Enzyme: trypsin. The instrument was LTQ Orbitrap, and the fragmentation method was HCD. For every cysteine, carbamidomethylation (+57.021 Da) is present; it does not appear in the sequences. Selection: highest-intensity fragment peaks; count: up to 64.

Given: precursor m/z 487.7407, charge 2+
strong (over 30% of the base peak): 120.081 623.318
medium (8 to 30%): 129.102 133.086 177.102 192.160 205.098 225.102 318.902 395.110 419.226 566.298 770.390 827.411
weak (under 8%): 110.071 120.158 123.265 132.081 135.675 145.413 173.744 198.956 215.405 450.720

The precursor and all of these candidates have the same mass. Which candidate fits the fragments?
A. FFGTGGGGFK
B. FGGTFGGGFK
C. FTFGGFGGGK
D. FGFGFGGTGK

Answer: D, FGFGFGGTGK. b and y ions with a match: 2 for A, 3 for B, 1 for C and 6 for D.

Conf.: 99%
Peak labels: 120.081: immonium F, 129.102: y1-H2O, 177.102: a2, 205.098: b2, 419.226: y5, 566.298: y6, 623.318: y7, 770.390: y8, 827.411: y9